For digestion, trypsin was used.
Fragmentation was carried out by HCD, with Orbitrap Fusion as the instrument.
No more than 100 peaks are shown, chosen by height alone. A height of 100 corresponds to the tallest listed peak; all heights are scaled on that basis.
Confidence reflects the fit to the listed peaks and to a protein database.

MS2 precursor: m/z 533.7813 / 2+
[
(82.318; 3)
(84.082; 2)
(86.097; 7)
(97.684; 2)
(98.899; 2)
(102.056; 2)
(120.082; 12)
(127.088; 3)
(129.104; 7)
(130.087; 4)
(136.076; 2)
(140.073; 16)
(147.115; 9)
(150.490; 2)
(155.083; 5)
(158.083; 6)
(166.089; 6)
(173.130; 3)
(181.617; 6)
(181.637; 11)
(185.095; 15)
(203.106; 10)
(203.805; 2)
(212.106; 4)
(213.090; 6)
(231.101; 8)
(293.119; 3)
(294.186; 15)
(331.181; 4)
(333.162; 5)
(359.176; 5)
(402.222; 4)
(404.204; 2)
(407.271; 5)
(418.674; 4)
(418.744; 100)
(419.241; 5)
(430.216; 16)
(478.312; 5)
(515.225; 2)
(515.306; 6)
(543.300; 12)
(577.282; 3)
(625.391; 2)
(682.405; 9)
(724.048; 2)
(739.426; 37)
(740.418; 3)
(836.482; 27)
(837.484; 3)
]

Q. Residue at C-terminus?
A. That is lysine (K).

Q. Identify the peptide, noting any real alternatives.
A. ETPGGFAIFK
Confidence in the match: very high

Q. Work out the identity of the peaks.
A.
immonium K-NH3	84.082
immonium L/I	86.097
a1	102.056
immonium F	120.082
internal PG-CO	127.088
y1-H2O	129.104
y1-NH3	130.087
y1	147.115
internal PG	155.083
a2	203.106
internal PGG	212.106
b2-H2O	213.090
b2	231.101
y2	294.186
internal GGFA	333.162
internal PGGF	359.176
y3	407.271
y8++	418.744
internal PGGFA	430.216
y4	478.312
internal PGGFAI	543.300
y6	682.405
y7	739.426
y8	836.482
y8 iso1	837.484

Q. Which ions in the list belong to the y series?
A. y1, y2, y3, y4, y6, y7 and y8.

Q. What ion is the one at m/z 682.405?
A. What appears at m/z 682.405 is y6, namely the last 6 residues (GFAIFK), charge 1+.

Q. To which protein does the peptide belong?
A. Probable nucleolar protein 5-1 (NOP5-1, O04658), residues 6 to 15; the same sequence is also encoded elsewhere (other genes: 3).